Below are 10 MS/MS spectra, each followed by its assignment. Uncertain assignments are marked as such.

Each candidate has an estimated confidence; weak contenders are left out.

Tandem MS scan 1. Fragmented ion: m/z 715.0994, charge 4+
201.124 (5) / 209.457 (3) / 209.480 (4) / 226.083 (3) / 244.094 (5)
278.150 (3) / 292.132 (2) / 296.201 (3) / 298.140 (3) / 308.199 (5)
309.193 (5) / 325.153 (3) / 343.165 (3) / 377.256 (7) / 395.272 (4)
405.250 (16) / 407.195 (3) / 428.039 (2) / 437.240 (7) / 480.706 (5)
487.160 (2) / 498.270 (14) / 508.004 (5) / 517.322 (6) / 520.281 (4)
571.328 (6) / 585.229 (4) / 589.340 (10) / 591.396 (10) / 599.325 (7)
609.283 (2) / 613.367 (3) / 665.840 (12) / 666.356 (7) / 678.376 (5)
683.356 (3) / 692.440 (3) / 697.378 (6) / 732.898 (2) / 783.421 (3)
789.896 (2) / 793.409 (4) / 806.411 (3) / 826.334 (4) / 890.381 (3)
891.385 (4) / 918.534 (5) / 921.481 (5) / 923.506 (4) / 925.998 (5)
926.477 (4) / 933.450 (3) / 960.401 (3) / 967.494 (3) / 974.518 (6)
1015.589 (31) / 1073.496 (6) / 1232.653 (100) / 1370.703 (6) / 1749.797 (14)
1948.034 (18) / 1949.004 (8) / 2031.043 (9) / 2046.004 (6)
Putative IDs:
1) QDVVGK[Label:2H(4)]T[Phospho]PPSTTVGSHS[Phospho]PPETPVLTR[Label:13C(6)]	moderate
2) QDVVGK[Label:2H(4)]T[Phospho]PPSTTVGS[Phospho]HSPPETPVLTR[Label:13C(6)]	very weak
The peaks do not settle the modification site.
Marked peaks, assuming the first:
mz,ion
226.083,b(2)-H2O
244.094,b(2)
296.201,y(5)²⁺
325.153,b(3)-H2O
343.165,b(3)
377.256,y(3)-H2O
395.272,y(3)
498.270,b(10)-H3PO4²⁺
591.396,y(5)
599.325,b(12)-H3PO4²⁺
613.367,b(6)-H2O
683.356,y(13)-H3PO4²⁺
692.440,y(6)
732.898,y(14)-H3PO4²⁺
783.421,y(15)-H3PO4²⁺
918.534,y(8)
925.998,y(18)-H3PO4²⁺
974.518,y(19)-H3PO4²⁺
1015.589,y(9)
1948.034,y(19)-H3PO4
2046.004,y(19)

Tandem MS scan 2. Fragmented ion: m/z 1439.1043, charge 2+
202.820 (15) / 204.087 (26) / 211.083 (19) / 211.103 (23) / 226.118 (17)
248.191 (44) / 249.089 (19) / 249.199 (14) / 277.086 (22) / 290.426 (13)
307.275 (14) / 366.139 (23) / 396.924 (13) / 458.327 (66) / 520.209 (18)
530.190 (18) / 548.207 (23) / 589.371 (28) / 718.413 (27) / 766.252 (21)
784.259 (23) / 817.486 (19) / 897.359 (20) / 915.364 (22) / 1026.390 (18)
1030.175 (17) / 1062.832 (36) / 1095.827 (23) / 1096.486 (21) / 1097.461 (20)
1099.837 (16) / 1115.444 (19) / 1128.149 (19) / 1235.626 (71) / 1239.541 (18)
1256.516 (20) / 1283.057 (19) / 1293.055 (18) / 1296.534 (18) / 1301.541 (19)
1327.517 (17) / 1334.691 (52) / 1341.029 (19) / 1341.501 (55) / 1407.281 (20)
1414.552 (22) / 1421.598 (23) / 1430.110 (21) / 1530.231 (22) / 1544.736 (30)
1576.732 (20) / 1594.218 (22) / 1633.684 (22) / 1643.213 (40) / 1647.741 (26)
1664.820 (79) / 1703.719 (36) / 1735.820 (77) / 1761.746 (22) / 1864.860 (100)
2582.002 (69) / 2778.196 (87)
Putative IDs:
1) EEEEDS[Phospho]TIEASDQVSDDTVEMPLPK[Label:2H(4)]	moderate
2) EEEEDST[Phospho]IEASDQVSDDTVEMPLPK[Label:2H(4)]	very weak
The peaks do not settle the modification site.
Marked peaks, assuming the first:
mz,ion
248.191,y(2)
458.327,y(4)
589.371,y(5)
718.413,y(6)
817.486,y(7)
915.364,b(8)-H3PO4
1115.444,b(10)-H3PO4
1235.626,y(11)
1301.541,y(23)-NH3²⁺
1334.691,y(12)
1430.110,parent-H2O²⁺
1647.741,y(15)-NH3
1664.820,y(15)
1735.820,y(16)
1864.860,y(17)

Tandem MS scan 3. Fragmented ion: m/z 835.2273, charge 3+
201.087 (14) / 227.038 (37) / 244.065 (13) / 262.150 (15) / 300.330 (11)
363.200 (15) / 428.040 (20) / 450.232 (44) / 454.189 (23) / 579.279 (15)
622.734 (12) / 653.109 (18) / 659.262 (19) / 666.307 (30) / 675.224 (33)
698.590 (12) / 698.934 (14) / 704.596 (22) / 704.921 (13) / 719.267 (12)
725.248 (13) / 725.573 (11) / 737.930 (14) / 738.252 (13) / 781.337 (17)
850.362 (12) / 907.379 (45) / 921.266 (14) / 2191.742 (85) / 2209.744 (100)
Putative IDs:
1) AEGHS[Phospho]DDES[Phospho]DS[Phospho]EGS[Phospho]DSESTSR	moderate
Marked peaks:
mz,ion
201.087,b(2)
262.150,y(2)
363.200,y(3)
450.232,y(4)
454.189,y(9)-H3PO4²⁺
579.279,y(5)
666.307,y(6)
781.337,y(7)
850.362,y(8)-H3PO4
907.379,y(9)-H3PO4
921.266,b(8)

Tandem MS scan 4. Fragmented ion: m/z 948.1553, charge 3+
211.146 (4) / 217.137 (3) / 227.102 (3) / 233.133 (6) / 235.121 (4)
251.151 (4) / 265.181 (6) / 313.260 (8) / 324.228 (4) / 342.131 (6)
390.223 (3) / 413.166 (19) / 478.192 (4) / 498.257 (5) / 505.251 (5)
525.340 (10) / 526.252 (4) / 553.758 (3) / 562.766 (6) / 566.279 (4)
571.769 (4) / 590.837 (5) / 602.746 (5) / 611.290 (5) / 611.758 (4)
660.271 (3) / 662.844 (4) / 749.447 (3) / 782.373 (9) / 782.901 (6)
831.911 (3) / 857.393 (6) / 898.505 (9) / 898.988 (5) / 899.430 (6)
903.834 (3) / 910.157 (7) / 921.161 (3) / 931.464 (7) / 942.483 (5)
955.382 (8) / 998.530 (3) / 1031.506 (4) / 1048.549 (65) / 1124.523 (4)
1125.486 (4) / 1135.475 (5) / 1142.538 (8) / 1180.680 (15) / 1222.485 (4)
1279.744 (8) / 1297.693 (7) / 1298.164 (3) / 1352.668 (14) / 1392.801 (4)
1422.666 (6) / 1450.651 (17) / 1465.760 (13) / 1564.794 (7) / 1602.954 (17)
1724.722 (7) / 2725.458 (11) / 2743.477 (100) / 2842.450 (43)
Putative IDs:
1) R[Label:13C(6)]TGS[Phospho]DHTNPTSPLLVK[Label:2H(4)]PSDLLEENK[Label:2H(4)]	weak
2) R[Label:13C(6)]T[Phospho]GSDHTNPTSPLLVK[Label:2H(4)]PSDLLEENK[Label:2H(4)]	very weak
3) R[Label:13C(6)]TGSDHT[Phospho]NPTSPLLVK[Label:2H(4)]PSDLLEENK[Label:2H(4)]	very weak
The peaks do not settle the modification site.
Marked peaks, assuming the first:
mz,ion
211.146,PL internal
265.181,y(2)
324.228,PLL internal
390.223,b(4)-H3PO4
478.192,b(8)²⁺
505.251,b(5)-H3PO4
571.769,b(11)-H3PO4²⁺
590.837,y(10)²⁺
611.758,b(11)-H2O²⁺
660.271,b(12)-H2O²⁺
749.447,y(6)
782.373,b(14)²⁺
782.901,b(15)-H3PO4²⁺
831.911,b(15)²⁺
857.393,b(8)-H3PO4
942.483,parent-NH3³⁺
955.382,b(8)
998.530,b(19)-H3PO4²⁺
1031.506,y(9)-NH3
1048.549,y(9)
1135.475,b(10)-H2O
1142.538,b(11)-H3PO4
1180.680,y(10)
1222.485,b(11)-H2O
1279.744,y(11)
1297.693,b(24)-H3PO4²⁺
1352.668,b(13)-H3PO4
1392.801,y(12)
1450.651,b(13)
1465.760,b(14)-H3PO4
1564.794,b(15)-H3PO4
1602.954,y(14)

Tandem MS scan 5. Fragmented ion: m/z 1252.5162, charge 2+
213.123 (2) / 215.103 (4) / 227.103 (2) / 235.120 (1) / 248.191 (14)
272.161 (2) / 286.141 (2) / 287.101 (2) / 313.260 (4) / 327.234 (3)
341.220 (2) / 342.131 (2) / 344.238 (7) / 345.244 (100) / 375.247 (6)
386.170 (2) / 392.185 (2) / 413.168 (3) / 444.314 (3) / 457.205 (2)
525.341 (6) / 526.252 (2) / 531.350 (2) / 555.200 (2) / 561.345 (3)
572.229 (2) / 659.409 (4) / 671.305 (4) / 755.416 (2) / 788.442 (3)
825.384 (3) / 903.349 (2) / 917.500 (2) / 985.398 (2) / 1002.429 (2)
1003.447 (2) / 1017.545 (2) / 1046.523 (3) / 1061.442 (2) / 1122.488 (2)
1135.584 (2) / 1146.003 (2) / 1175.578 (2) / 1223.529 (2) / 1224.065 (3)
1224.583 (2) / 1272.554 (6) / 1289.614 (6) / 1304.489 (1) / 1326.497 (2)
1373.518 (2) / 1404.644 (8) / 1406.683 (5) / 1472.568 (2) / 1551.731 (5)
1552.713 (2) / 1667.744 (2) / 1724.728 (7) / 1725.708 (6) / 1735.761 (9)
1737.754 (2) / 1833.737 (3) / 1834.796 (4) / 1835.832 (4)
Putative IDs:
1) DVADGNVS[Phospho]DFDNEEEEQSVPPK[Label:2H(4)]	very strong
Monoisotopic mass: 2503.0214 Da
Bonds covered: 16 of 21
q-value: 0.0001
Stretches of unproven order: D1-V2, D4-N6, S8-D9, P21-K22
Marked peaks:
mz,ion
215.103,b(2)
248.191,y(2)
286.141,b(3)
287.101,DGN internal
327.234,y(3)-H2O
345.244,y(3)
386.170,DGNV internal
444.314,y(4)
531.350,y(5)
555.200,b(6)-NH3
572.229,b(6)
659.409,y(6)
671.305,b(7)
788.442,y(7)
917.500,y(8)
1002.429,b(10)-H3PO4
1003.447,y(18)-H3PO4²⁺
1046.523,y(9)
1146.003,y(21)-H3PO4²⁺
1175.578,y(10)
1289.614,y(11)
1404.644,y(12)
1551.731,y(13)
1735.761,y(15)-H3PO4
1833.737,y(15)
1834.796,y(16)-H3PO4

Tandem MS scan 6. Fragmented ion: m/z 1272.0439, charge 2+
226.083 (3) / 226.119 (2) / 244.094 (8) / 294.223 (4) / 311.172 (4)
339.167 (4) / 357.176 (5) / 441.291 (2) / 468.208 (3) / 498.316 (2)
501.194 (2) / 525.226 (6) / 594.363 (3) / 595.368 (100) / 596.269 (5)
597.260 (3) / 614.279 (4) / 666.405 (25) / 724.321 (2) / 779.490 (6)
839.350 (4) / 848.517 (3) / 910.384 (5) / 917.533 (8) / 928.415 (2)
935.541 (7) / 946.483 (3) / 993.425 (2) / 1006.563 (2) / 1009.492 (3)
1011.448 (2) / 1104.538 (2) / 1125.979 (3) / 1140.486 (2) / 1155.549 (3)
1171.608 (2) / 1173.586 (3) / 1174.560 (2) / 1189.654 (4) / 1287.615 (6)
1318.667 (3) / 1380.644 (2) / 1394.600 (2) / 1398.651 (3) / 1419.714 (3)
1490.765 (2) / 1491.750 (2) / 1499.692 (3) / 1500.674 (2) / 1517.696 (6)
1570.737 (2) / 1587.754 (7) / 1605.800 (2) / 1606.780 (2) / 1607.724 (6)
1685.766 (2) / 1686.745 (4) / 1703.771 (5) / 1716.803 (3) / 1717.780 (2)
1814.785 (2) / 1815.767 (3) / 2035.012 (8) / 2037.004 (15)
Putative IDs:
1) ENIEGAQDATENS[Phospho]ASS[Phospho]LAPGFIR[Label:13C(6)]	strong
Monoisotopic mass: 2542.0721 Da
Bonds covered: 13 of 22
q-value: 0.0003
Stretches of unproven order: E1-N2, E4-A6, Q7-D8, T10-S13, A14-S15, I22-R23
Marked peaks:
mz,ion
226.083,b(2)-H2O
226.119,APG internal
244.094,b(2)
294.223,y(2)
339.167,b(3)-H2O
357.176,b(3)
441.291,y(3)
468.208,b(4)-H2O
498.316,y(4)
525.226,b(5)-H2O
595.368,y(5)
596.269,b(6)-H2O
597.260,b(6)-NH3
614.279,b(6)
666.405,y(6)
724.321,b(7)-H2O
779.490,y(7)
839.350,b(8)-H2O
848.517,y(8)-H3PO4
910.384,b(9)-H2O
928.415,b(9)
935.541,y(9)-H3PO4
946.483,y(8)
1006.563,y(10)-H3PO4
1011.448,b(10)-H2O
1104.538,y(10)
1140.486,b(11)-H2O
1173.586,y(11)-H3PO4
1287.615,y(12)-H3PO4
1517.696,y(14)-H3PO4
1686.745,y(15)
1703.771,y(16)-H3PO4

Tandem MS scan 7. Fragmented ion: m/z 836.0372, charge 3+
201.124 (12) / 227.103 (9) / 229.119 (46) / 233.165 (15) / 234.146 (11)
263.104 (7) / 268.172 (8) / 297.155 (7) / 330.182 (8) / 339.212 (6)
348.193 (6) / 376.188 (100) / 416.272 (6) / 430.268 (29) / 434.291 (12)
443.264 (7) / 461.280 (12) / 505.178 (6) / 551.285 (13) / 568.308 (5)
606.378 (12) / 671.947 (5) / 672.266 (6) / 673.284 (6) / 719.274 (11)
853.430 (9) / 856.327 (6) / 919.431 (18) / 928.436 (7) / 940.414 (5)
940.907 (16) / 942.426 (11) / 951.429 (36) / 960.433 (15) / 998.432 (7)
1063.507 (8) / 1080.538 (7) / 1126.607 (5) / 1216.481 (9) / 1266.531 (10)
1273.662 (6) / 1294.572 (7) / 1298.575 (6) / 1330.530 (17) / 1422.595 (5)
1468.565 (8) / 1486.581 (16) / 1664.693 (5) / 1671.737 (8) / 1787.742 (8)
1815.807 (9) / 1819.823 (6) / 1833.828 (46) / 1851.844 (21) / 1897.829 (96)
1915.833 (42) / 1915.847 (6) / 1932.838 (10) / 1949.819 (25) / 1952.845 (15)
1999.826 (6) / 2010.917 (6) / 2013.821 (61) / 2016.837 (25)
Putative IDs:
1) LDFLPEM[Oxidation]MVDHC[Carbamidomethyl]SLNSS[Phospho]PVSK[Label:2H(4)]	very weak
2) LDFLPEM[Oxidation]MVDHC[Carbamidomethyl]S[Phospho]LNSSPVSK[Label:2H(4)]	very weak
3) LDFLPEMM[Oxidation]VDHC[Carbamidomethyl]SLNS[Phospho]SPVSK[Label:2H(4)]	very weak
4) LDFLPEM[Oxidation]MVDHC[Carbamidomethyl]SLNS[Phospho]SPVSK[Label:2H(4)]	very weak
The peaks do not settle the modification site.
Marked peaks, assuming the first:
mz,ion
201.124,a(2)
229.119,b(2)
348.193,a(3)
376.188,b(3)
434.291,y(4)
505.178,PEM[Oxidation]M internal
568.308,b(5)-H2O
719.274,PEM[Oxidation]MVD internal
960.433,y(17)-H3PO4²⁺
1999.826,y(17)-H2O

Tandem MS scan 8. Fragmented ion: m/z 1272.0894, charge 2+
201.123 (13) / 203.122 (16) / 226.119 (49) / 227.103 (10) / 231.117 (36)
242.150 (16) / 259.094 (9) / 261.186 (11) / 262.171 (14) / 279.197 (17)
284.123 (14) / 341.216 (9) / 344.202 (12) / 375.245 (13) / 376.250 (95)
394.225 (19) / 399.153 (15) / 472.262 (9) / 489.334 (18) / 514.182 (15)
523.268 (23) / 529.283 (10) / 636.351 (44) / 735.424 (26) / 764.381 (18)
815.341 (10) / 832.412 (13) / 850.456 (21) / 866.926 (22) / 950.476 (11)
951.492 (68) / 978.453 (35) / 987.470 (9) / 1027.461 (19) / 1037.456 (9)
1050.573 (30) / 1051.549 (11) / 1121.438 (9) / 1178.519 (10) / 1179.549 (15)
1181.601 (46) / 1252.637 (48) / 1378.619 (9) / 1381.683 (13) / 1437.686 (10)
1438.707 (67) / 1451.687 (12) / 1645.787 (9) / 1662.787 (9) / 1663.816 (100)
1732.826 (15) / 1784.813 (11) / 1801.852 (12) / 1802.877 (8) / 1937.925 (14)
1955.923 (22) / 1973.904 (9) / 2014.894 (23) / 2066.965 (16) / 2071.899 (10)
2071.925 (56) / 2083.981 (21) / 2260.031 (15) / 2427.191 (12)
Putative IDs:
1) MVIQGPSS[Phospho]PQGEAMVTDVLEDQK[Label:2H(4)]	very strong
Monoisotopic mass: 2542.1634 Da
Bonds covered: 17 of 22
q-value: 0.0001
Stretches of unproven order: M1-V2, P6-S8, P9-Q10, Q22-K23
Marked peaks:
mz,ion
201.123,VT internal
203.122,a(2)
226.119,PQ internal
231.117,b(2)
242.150,IQ internal
261.186,y(2)-H2O
262.171,y(2)-NH3
279.197,y(2)
344.202,b(3)
394.225,y(3)
472.262,b(4)
523.268,y(4)
529.283,b(5)
636.351,y(5)
735.424,y(6)
832.412,y(15)²⁺
850.456,y(7)
866.926,y(16)-H3PO4²⁺
951.492,y(8)
987.470,y(19)-H3PO4²⁺
1027.461,y(19)-H2O²⁺
1050.573,y(9)
1181.601,y(10)
1252.637,y(11)
1381.683,y(12)
1438.707,y(13)
1663.816,y(15)
1732.826,y(16)-H3PO4
2014.894,y(18)
2071.925,y(19)

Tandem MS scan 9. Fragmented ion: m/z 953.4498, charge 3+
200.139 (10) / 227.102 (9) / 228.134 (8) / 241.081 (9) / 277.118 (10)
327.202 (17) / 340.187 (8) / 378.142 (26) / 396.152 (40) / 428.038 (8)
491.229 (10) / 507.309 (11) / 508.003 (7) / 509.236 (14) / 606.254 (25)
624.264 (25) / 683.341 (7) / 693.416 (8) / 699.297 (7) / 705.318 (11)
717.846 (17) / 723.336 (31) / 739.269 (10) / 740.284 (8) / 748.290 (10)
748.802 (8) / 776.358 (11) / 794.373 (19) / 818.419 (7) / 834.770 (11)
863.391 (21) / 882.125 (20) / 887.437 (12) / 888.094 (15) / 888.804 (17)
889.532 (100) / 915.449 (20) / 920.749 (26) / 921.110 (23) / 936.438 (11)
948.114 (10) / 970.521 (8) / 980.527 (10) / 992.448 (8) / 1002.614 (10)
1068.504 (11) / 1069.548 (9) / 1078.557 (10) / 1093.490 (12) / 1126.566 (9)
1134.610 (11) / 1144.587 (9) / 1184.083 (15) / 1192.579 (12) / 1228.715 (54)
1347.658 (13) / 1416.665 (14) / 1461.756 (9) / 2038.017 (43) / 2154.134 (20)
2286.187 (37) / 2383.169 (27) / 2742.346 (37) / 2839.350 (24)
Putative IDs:
1) EEHLDVASPDK[Label:2H(4)]AS[Phospho]S[Phospho]PELPVSVENIK[Label:2H(4)]	moderate
2) EEHLDVAS[Phospho]PDK[Label:2H(4)]ASS[Phospho]PELPVSVENIK[Label:2H(4)]	very weak
The peaks do not settle the modification site.
Marked peaks, assuming the first:
mz,ion
200.139,NI-CO internal
227.102,PE internal
228.134,NI internal
241.081,b(2)-H2O
340.187,PEL internal
378.142,b(3)-H2O
396.152,b(3)
491.229,b(4)-H2O
507.309,y(4)
509.236,b(4)
606.254,b(5)-H2O
624.264,b(5)
683.341,b(13)-H3PO4²⁺
693.416,y(6)
705.318,b(6)-H2O
723.336,b(6)
776.358,b(7)-H2O
794.373,b(7)
863.391,b(8)-H2O
889.532,y(8)
936.438,b(17)-H3PO4²⁺
1002.614,y(9)
1068.504,y(19)²⁺
1093.490,b(10)
1126.566,y(21)-H3PO4²⁺
1228.715,y(11)
2038.017,y(19)-H3PO4

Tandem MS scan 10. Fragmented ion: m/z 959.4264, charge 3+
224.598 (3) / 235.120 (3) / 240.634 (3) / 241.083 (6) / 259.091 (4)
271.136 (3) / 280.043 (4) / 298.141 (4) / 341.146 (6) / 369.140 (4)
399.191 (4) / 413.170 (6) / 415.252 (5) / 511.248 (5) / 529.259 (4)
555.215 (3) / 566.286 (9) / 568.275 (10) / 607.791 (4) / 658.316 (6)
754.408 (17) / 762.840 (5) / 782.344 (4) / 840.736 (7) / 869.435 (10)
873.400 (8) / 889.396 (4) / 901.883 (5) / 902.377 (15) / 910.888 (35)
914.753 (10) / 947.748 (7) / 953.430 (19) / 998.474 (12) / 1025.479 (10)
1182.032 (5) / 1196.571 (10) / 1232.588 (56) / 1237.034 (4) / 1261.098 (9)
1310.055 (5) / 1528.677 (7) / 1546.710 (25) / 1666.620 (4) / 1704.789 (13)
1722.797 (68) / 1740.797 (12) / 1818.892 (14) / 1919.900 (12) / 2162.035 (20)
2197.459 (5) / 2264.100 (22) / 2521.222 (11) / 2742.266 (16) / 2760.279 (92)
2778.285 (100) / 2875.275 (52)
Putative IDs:
1) EEGAQTLEEDR[Label:13C(6)]AQT[Phospho]PHEDGGPQPHR[Label:13C(6)]	strong
Monoisotopic mass: 2875.2561 Da
Bonds covered: 7 of 24
Stretches of unproven order: G3-T14, G19-Q22, P23-R25
Marked peaks:
mz,ion
241.083,b(2)-H2O
259.091,b(2)
369.140,b(4)-H2O
415.252,y(3)
568.275,y(10)²⁺
607.791,y(11)-H2O²⁺
658.316,y(12)-H3PO4²⁺
754.408,y(7)
869.435,y(8)
873.400,y(23)³⁺
953.430,parent-H2O³⁺
998.474,y(9)
1025.479,y(18)-H3PO4²⁺
1196.571,y(21)-H3PO4²⁺
1232.588,y(11)
1546.710,b(14)-H3PO4
2264.100,y(20)-H3PO4

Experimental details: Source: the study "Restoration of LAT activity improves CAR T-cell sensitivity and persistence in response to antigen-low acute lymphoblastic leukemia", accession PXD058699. Sample from Homo sapiens. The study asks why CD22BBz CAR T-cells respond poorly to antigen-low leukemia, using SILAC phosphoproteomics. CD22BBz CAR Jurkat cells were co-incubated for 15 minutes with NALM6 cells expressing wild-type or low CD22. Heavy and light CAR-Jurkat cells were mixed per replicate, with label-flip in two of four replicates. Digest: trypsin. Which instrument? Q Exactive HF-X. These are deconvoluted peaks, so an ion of higher charge, the precursor included, can appear at its 1+ m/z.